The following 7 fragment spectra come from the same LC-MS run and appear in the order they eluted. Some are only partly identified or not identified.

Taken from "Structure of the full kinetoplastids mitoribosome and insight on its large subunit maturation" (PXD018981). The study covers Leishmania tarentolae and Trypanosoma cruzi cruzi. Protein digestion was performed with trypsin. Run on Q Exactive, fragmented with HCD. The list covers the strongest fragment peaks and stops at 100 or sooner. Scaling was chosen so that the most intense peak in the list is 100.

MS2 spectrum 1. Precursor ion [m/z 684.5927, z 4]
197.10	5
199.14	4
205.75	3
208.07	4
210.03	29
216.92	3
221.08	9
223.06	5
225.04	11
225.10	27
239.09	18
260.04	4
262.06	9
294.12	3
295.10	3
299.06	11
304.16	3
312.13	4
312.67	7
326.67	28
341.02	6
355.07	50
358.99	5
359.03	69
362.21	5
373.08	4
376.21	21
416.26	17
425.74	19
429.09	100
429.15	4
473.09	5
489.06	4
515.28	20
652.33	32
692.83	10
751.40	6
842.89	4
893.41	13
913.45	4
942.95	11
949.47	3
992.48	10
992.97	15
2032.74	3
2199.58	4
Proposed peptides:
- RVMQHVVVTNADGSHTDRAEDLQR via the M+1 peak [0.90]
PTMs: none
Molecular formula: C111H184N40O39S
From protein: Kinteoplast poly(A) polymerase complex 1 subunit (LtaPh_3228700, A0A640KPE5)
Taxon: Leishmania tarentolae
Observed mass: 2734.342 Da (M+1 peak)
Ions assigned:
326.67 → b5^2+
376.21 → b6^2+
416.26 → y3
425.74 → b7^2+
515.28 → b4
652.33 → b5
692.83 → y12^2+
751.40 → b6
842.89 → y15^2+
893.41 → y16^2+
942.95 → y17^2+
992.48 → y18^2+

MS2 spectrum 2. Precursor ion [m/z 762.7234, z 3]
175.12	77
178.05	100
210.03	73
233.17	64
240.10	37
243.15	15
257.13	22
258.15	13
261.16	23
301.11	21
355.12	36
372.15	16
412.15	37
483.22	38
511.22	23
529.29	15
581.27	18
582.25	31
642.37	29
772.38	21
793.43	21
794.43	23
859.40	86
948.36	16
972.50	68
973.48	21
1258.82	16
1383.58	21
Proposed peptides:
- QQDGVALVMENKISSEMLHR via the M+1 peak [0.90]
PTMs: none
Molecular formula: C95H161N29O32S2
From protein: Uncharacterized protein (LtaPh_1708400, A0A640KF08)
Taxon: Leishmania tarentolae
Observed mass: 2285.148 Da (M+1 peak)
Ions assigned:
175.12 → y1
240.10 → b2-NH3
243.15 → int. NK
257.13 → b2
301.11 → int. QDG
355.12 → b3-NH3
372.15 → b3
412.15 → b4-NH3
511.22 → b5-NH3
581.27 → b6-H2O
582.25 → b6-NH3
772.38 → y6
859.40 → y7
972.50 → y8

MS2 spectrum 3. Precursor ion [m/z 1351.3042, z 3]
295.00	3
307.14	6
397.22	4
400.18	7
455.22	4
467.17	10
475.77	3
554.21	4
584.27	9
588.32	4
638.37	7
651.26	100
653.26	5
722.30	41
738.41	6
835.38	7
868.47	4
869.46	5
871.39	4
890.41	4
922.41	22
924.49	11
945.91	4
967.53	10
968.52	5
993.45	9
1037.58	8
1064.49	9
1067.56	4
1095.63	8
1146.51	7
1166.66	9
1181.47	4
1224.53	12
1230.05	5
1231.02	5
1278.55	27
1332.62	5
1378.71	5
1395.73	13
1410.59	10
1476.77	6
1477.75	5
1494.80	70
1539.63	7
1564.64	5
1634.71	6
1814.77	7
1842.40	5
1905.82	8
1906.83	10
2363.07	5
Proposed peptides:
- VNDAKPLWLQTEVPPPYEGTFQEWC(cam)AASLAPSC(cam)C(cam)K via the M+2 peak [0.99]
PTMs: carbamidomethylation on C25, carbamidomethylation on C33 and carbamidomethylation on C34
Molecular formula: C181H269N45O55S3
From protein: CCHC-type domain-containing protein (LtaPh_3328900, A0A640KSM6)
Taxon: Leishmania tarentolae
Observed mass: 4050.891 Da (M+2 peak)
Ions assigned:
307.14 → y2
397.22 → int. PLW
400.18 → b4
467.17 → y3
554.21 → y4
584.27 → int. PPPYE
638.37 → int. PLWLQ
651.26 → y5
722.30 → y6
738.41 → b7
835.38 → y7
922.41 → y8
924.49 → b8
993.45 → y9
1037.58 → b9
1064.49 → y10
1224.53 → y11
1230.05 → y21^2+
1278.55 → y22^2+
1378.71 → b12-NH3
1395.73 → b12
1410.59 → y12
1476.77 → b13-H2O
1477.75 → b13-NH3
1494.80 → b13
1539.63 → y13
1814.77 → y15

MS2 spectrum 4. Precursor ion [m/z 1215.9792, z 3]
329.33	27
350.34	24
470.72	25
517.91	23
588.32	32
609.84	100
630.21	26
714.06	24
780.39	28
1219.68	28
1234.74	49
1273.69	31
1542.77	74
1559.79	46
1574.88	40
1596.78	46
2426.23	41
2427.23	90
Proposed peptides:
- DLKPIILGIRDNPEFYTVPEDSMETIGGVLRR via the M+2 peak [0.60]
- something unlisted [0.40]
Observed mass: 3644.916 Da (M+2 peak)
Ions assigned:
609.84 → y11^2+
780.39 → y14^2+
1234.74 → b11
1542.77 → y14-NH3
1559.79 → y14
1574.88 → b14
2426.23 → b21
2427.23 → b21 isotope

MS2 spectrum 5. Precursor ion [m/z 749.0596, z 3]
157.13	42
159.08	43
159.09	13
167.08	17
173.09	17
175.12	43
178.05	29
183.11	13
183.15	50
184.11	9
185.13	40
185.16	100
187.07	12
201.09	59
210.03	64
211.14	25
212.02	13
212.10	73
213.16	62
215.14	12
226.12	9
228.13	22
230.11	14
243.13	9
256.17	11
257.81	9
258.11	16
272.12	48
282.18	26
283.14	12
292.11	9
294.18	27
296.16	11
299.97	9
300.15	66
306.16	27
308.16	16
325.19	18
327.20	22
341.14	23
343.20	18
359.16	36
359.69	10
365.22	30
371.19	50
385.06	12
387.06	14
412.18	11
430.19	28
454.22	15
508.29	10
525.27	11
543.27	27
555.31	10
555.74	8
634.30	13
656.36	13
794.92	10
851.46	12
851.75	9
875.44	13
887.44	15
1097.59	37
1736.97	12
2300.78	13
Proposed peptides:
- ASAEALLIEVRSELQQAEMR via the M+1 peak [0.99]
PTMs: none
Molecular formula: C94H162N28O33S
From protein: Major vault protein (LtaPh_0500700, A0A640KE01)
Taxon: Leishmania tarentolae
Observed mass: 2244.157 Da (M+1 peak)
Ions assigned:
159.08 → b2
175.12 → y1
212.10 → b3-H2O
230.11 → b3
272.12 → int. AEA
306.16 → y2
341.14 → b4-H2O
359.16 → b4
371.19 → int. ELQ
412.18 → b5-H2O
430.19 → b5
525.27 → b6-H2O
543.27 → b6
634.30 → y5
656.36 → b7
794.92 → y13^2+
851.46 → y14^2+
875.44 → y7

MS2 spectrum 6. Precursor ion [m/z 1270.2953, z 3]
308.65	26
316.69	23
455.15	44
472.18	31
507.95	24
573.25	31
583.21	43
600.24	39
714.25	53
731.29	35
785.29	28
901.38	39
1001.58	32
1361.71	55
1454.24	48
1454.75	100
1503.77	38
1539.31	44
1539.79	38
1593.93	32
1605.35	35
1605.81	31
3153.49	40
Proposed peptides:
- NDGGGAQMAVGQAMSTSEDGVALEPLLLERYPLYVR via the M+1 peak [0.60]
- something unlisted [0.40]
Observed mass: 3807.864 Da (M+1 peak)
Ions assigned:
455.15 → b6-NH3
472.18 → b6
583.21 → b7-NH3
600.24 → b7
714.25 → b8-NH3
731.29 → b8
785.29 → b9-NH3
901.38 → b10
1361.71 → y24^2+
1454.24 → y26^2+
1454.75 → y26^2+ isotope
1503.77 → y27^2+
1539.31 → y28^2+

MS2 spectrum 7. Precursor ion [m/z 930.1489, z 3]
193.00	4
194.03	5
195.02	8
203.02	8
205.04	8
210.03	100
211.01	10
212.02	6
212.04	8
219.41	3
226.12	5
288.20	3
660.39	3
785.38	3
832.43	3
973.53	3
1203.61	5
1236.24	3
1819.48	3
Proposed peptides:
- VVPASLFSDAAAIENVDDAELC(cam)VLLR via the M+1 peak [0.60]
- something unlisted [0.40]
Observed mass: 2787.425 Da (M+1 peak)
Ions assigned:
288.20 → y2
660.39 → y5
973.53 → y8
1203.61 → y10